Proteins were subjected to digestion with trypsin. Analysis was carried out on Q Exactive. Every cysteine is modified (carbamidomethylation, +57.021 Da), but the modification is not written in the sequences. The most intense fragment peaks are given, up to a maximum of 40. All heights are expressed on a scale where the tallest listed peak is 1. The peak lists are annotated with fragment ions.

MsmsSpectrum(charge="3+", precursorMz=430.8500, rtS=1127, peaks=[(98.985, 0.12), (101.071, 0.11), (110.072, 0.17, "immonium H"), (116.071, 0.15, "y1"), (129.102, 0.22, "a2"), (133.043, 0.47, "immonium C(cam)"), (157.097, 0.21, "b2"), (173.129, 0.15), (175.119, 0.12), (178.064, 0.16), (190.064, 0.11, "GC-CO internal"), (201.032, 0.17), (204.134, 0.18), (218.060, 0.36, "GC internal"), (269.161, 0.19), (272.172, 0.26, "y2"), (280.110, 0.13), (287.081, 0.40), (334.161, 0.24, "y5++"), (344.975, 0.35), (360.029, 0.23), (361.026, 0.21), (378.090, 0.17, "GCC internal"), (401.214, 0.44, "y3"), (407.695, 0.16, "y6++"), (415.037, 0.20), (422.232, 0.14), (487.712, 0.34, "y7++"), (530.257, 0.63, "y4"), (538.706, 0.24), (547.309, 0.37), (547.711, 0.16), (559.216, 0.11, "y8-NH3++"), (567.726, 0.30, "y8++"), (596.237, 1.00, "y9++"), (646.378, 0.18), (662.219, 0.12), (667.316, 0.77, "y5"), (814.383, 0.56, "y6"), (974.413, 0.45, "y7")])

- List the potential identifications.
  VGCCFHEERP (firm, 99%)

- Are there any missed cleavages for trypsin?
  None present.

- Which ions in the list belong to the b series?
  b2.

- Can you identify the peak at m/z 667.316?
  Ion: y5. m/z: 667.316. Corresponds to the last 5 residues (HEERP), charge 1+.